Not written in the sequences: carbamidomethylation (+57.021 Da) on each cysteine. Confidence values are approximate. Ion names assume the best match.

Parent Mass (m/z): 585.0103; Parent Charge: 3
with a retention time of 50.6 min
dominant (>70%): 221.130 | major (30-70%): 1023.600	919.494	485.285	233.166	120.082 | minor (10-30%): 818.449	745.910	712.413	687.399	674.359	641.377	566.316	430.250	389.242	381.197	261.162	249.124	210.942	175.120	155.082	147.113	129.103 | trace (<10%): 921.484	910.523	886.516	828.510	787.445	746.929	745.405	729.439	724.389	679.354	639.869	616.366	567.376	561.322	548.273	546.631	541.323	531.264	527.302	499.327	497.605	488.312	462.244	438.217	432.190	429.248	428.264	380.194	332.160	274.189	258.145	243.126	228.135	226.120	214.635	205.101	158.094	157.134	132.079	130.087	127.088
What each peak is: y1 at 175.12, y4 at 428.26, y4 2+ at 214.64, y5 at 485.29, y7 at 641.38, y8 at 712.41, y11 at 1023.60, b2 at 261.16, y1-NH3 at 158.09, b8-H2O at 910.52, a2 at 233.17, int AGV at 228.14, Imm-F at 120.08
Peptide: LFLNNKPTIAGVGPVGR (prob. 90%)
Molecular formula: C80H133N23O21
Monoisotopic mass: 1752.0046 Da
Intensity explained: 38%
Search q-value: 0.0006
Source protein: Processing protease (BruAb1_0505, Q57EN8)
Protein's organism: Brucella abortus
Neutral mass: 1752.009 Da
Order not fixed by the main ion series: L1-F2, L3-K6, P7-I9, G11-V12, P14-G16

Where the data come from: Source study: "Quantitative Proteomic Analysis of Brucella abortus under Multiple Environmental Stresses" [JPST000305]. Source organism: Brucella abortus. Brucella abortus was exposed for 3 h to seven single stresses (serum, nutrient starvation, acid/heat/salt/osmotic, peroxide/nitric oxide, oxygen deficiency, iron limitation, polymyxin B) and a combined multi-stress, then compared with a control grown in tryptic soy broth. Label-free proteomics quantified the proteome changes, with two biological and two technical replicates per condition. Recorded for this sample: strain: 104-M; material: cells. Protease used: trypsin. What were the spectra measured on? Q Exactive.